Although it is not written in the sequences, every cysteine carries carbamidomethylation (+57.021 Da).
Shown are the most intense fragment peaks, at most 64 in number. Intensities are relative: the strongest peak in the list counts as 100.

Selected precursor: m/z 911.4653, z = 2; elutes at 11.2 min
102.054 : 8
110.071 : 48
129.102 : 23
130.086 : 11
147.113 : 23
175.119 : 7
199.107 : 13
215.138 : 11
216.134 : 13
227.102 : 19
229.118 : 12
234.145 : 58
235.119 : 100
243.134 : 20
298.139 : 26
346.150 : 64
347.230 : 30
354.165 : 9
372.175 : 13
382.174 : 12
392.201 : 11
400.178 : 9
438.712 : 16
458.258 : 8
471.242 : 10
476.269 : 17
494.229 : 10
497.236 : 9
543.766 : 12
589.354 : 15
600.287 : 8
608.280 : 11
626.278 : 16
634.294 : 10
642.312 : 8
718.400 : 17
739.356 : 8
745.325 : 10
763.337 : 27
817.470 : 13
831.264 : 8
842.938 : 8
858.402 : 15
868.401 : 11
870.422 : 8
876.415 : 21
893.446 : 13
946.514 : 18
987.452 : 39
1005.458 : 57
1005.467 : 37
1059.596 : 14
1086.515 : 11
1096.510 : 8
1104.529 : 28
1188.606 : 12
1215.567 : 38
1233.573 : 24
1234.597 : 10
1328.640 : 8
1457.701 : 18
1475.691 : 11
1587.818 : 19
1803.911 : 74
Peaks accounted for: {"immonium E": 102.054, "immonium H": 110.071, "y1-H2O": 129.102, "y1-NH3": 130.086, "y1": 147.113, "int PE-CO": 199.107, "int EI-CO": 215.138, "y2-H2O": 216.134, "int PE": 227.102, "int EV": 229.118, "y2": 234.145, "b2": 235.119, "int EI": 243.134, "int PEA": 298.139, "b3-H2O": 346.150, "y3": 347.230, "int EIE-H2O": 354.165, "int EIE": 372.175, "b8(2+)": 438.712, "y4-H2O": 458.258, "int EIEV": 471.242, "y4": 476.269, "b9-H2O(2+)": 494.229, "int PEAAQ": 497.236, "b10-H2O(2+)": 543.766, "y5": 589.354, "b11-H2O(2+)": 608.280, "int PEAAQE": 626.278, "b6": 634.294, "y6": 718.400, "b7-H2O": 745.325, "b7": 763.337, "y7": 817.470, "y15(2+)": 842.938, "b8-H2O": 858.402, "b8": 876.415, "y8": 946.514, "b9-H2O": 987.452, "b9": 1005.467, "y9": 1059.596, "b10-H2O": 1086.515, "b10": 1104.529, "b11-H2O": 1215.567, "b11": 1233.573, "b12-H2O": 1328.640, "b13-H2O": 1457.701, "b13": 1475.691, "y14": 1587.818}
Peptide matches:
* HPEAAQEIEVELELSK | 99%
Modified residues: none
Matched intensity: 79%
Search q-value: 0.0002

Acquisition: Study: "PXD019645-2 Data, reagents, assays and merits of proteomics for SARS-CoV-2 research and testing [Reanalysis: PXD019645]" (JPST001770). Digestion protease: trypsin. Data acquired on Orbitrap Fusion Lumos.